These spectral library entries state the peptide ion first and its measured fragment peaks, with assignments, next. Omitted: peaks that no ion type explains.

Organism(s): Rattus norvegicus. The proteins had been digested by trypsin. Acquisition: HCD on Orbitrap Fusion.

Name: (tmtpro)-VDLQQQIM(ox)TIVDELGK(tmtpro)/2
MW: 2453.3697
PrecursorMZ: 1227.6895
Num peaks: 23
305.214 63 whole tag
357.176 8 internal-DLQ
376.288 41 a1
404.283 67 b1
451.320 90 y1
508.341 90 y2
519.309 100 b2
621.425 45 y3
632.393 47 b3
732.456 28 y4-18
750.467 50 y4
760.451 76 b4
860.513 18 a5
865.493 31 y5
888.511 42 b5
964.563 38 y6
988.571 11 a6
1016.568 67 b6
1077.646 21 y7
1129.651 33 b7
1178.689 14 y8
1195.687 32 precursor-64(2+)
1261.728 35 y9-64
Conf.: almost certain, 99%